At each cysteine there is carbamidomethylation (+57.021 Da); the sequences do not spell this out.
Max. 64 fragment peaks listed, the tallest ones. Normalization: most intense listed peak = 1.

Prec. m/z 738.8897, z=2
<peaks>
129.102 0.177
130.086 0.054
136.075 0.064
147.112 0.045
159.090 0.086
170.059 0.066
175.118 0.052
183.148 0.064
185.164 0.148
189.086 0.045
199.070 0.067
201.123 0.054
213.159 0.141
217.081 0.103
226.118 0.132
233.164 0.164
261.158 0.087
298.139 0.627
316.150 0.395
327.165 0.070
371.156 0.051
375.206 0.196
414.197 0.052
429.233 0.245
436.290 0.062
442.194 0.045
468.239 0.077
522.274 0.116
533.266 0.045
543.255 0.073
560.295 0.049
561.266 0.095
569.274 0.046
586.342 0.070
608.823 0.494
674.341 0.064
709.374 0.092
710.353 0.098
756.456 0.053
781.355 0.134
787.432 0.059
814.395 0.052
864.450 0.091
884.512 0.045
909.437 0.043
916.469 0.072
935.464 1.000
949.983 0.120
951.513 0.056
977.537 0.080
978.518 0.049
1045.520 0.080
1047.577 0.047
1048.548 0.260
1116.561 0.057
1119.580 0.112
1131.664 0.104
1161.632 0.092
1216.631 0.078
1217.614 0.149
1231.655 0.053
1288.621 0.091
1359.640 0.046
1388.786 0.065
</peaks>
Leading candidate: DTVLLPQTSFPMK, almost certain
Precursor error: -3.1 ppm
Bond coverage: 8 of 12
From protein: Isoleucine--tRNA ligase, mitochondrial (IARS2, Q9NSE4)
Species: Homo sapiens
Order not fixed by the main ion series: D1-T2, P6-Q7, T8-S9, P11-M12
Assigned peaks:
<peaks>
129.102 0.177 [y1-H2O+]
130.086 0.054 [y1-NH3+]
136.075 0.064 [?]
147.112 0.045 [y1+]
159.090 0.086 [?]
170.059 0.066 [?]
175.118 0.052 [?]
183.148 0.064 [?]
185.164 0.148 [int. VL-CO]
189.086 0.045 [a2+]
199.070 0.067 [b2-H2O+]
201.123 0.054 [int. TV]
213.159 0.141 [int. VL]
217.081 0.103 [b2+]
226.118 0.132 [int. PQ]
233.164 0.164 [?]
261.158 0.087 [?]
298.139 0.627 [b3-H2O+]
316.150 0.395 [b3+]
327.165 0.070 [int. PQT]
371.156 0.051 [?]
375.206 0.196 [y3+]
414.197 0.052 [int. PQTS]
429.233 0.245 [b4+]
436.290 0.062 [?]
442.194 0.045 [?]
468.239 0.077 [y8++]
522.274 0.116 [y4+]
533.266 0.045 [?]
543.255 0.073 [?]
560.295 0.049 [?]
561.266 0.095 [int. PQTSF]
569.274 0.046 [?]
586.342 0.070 [?]
608.823 0.494 [?]
674.341 0.064 [?]
709.374 0.092 [?]
710.353 0.098 [y6+]
756.456 0.053 [?]
781.355 0.134 [?]
787.432 0.059 [?]
814.395 0.052 [?]
864.450 0.091 [?]
884.512 0.045 [?]
909.437 0.043 [?]
916.469 0.072 [?]
935.464 1.000 [y8+]
949.983 0.120 [?]
951.513 0.056 [?]
977.537 0.080 [?]
978.518 0.049 [?]
1045.520 0.080 [?]
1047.577 0.047 [?]
1048.548 0.260 [y9+]
1116.561 0.057 [?]
1119.580 0.112 [?]
1131.664 0.104 [?]
1161.632 0.092 [y10+]
1216.631 0.078 [?]
1217.614 0.149 [?]
1231.655 0.053 [?]
1288.621 0.091 [?]
1359.640 0.046 [?]
1388.786 0.065 [?]
</peaks>

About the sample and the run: The sample under study is from Homo sapiens. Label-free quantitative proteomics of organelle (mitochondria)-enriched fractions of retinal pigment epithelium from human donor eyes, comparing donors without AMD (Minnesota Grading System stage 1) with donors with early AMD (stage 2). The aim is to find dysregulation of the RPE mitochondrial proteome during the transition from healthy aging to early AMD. The sample: material: retinal pigment epithelium, organelle-enriched fraction; clinical group: early AMD (Minnesota Grading System stage 2). Cleaved with trypsin. These spectra were measured on Orbitrap Fusion Lumos.